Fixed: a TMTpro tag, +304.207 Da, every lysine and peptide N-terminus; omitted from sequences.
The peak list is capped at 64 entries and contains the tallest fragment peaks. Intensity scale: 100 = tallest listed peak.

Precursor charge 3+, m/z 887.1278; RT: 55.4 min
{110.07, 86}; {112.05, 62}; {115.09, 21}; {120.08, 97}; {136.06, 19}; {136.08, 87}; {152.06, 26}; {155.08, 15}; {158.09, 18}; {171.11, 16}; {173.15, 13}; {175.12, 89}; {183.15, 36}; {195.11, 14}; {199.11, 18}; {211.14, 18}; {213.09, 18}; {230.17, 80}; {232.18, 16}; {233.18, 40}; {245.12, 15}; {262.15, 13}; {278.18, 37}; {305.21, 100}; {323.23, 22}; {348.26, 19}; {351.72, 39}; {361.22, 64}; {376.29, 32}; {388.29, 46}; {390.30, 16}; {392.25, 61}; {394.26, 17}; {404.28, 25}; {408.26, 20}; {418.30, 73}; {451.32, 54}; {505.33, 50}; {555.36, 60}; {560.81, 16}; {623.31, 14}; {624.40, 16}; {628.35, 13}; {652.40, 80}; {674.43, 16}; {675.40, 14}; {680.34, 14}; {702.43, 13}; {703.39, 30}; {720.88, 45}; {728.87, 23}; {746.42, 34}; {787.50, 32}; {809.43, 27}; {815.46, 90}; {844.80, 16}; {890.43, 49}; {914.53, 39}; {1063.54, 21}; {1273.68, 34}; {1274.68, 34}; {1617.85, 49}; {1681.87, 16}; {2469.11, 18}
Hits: {"SIFYVPDM(ox)KPSM(ox)FDVSR": "99%"}
Precursor mass error: -2.5 ppm | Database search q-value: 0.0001 | Source protein: Heat shock protein 75 kDa, mitochondrial (TRAP1, Q12931) | Residues: 341-357 | Species: Homo sapiens | Observed mass: 2658.362 Da
Ion assignments: 175.12: y1; 262.15: y2; 361.22: y3; 623.31: y5; 392.25: b1; 505.33: b2; 652.40: b3; 815.46: b4; 914.53: b5; 158.09: y1-NH3; 245.12: y2-NH3; 890.43: y8-CH4SO; 624.40: a3; 120.08: immonium F; 136.08: immonium Y; 305.21: whole tag

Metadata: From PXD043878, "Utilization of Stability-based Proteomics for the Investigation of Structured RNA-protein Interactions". Sampled organism(s): Homo sapiens. Enzyme: trypsin. The measurements used Orbitrap Exploris 480 as the mass spectrometer and HCD for fragmentation.